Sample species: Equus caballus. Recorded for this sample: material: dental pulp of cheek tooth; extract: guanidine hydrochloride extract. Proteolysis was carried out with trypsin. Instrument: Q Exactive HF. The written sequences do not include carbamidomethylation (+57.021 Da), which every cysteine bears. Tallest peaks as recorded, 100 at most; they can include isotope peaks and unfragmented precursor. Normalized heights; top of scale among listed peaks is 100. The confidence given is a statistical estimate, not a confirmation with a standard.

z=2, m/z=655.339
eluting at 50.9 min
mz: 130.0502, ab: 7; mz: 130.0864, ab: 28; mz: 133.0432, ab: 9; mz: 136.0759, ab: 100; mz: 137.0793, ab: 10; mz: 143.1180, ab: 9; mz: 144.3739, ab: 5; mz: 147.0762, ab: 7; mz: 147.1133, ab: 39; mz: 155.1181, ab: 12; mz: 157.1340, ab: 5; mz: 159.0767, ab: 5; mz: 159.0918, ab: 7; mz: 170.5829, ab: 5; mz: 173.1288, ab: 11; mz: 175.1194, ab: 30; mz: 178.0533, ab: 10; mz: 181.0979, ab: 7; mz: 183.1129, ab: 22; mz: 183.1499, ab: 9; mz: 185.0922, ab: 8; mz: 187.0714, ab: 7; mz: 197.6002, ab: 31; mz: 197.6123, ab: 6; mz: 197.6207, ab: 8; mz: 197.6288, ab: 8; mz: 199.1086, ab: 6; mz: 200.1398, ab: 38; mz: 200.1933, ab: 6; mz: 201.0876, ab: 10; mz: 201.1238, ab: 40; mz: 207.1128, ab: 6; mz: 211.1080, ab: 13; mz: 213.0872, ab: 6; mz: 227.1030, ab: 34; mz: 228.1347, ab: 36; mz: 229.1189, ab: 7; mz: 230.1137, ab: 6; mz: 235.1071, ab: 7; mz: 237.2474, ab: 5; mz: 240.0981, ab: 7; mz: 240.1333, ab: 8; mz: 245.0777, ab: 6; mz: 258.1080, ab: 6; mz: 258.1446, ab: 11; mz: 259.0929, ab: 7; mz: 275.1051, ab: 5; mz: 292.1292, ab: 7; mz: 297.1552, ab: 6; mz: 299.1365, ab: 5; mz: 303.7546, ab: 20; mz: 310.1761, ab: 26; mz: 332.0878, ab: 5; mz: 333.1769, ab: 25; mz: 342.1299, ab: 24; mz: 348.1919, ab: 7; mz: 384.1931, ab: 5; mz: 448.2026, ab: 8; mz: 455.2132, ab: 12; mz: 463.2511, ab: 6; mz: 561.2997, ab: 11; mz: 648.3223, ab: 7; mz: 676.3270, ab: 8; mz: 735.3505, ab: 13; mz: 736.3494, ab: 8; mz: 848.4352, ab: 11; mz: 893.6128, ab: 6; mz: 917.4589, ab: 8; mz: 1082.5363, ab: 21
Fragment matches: [(147.1133, "y1 +K"), (333.1769, "y3 +GE"), (448.2026, "y4 +D"), (648.3223, "y6 +SL"), (735.3505, "y7 +S"), (848.4352, "y8 +L"), (1082.5363, "y10 +SF"), (228.1347, "b2 +VQ"), (130.0864, "y1-NH3"), (258.1446, "y2-H2O"), (211.1080, "b2-NH3"), (297.1552, "b3-H2O"), (200.1398, "a2"), (348.1919, "int(SFL)"), (736.3494, "y7 13C")]
Leading candidate: VQSFLSSLDGEK
Confidence: 0.99
Mods: none; Theoretical neutral mass: 1308.6561 Da; Share of listed intensity explained: 29%; From protein: Family with sequence similarity 114 member A1 (FAM114A1, A0A9L0SXF6); Protein positions: 315-326; Species: Equus caballus; Residues the ladder does not order: V1-Q2, S3-F4, S7-L8, G10-E11